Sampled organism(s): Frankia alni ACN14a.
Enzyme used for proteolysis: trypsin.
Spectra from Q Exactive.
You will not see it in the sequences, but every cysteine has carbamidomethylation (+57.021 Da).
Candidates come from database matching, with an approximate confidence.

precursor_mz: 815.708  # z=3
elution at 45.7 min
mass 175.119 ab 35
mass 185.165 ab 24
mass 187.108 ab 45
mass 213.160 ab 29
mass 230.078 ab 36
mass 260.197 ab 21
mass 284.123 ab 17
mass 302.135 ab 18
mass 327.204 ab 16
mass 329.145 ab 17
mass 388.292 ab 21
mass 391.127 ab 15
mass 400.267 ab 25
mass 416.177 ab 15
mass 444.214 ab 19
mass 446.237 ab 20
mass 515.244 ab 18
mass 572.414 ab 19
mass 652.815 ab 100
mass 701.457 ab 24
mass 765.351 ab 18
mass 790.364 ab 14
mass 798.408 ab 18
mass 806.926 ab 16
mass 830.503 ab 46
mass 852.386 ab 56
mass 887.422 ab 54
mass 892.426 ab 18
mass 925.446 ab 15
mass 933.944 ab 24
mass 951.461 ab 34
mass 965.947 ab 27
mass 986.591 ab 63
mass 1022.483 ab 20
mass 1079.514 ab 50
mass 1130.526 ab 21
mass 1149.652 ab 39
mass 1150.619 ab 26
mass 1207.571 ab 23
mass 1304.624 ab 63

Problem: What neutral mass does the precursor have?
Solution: In daltons, 2444.102, from (m/z − 1.00728) × 3.

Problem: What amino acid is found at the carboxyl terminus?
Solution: Residue: lysine (K).

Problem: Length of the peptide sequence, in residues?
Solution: 21 residues long.

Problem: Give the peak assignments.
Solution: 187.108 (b2+); 260.197 (y2+); 284.123 (b3-H2O+); 302.135 (b3+); 329.145 (VDN internal); 388.292 (y3+); 391.127 (M[+15.9949]NE internal); 416.177 (b4+); 515.244 (b5+); 572.414 (y5+); 701.457 (y6+); 830.503 (y7+); 892.426 (y15++); 933.944 (y16-CH4SO++); 965.947 (y16++); 986.591 (y9+); 1149.652 (y10+)

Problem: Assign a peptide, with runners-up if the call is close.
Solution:
#1 SVDNVM[+15.9949]NEM[+15.9949]DEYGVEEALKIK, very high, 99%

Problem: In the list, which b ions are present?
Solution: b2, b3, b4 and b5.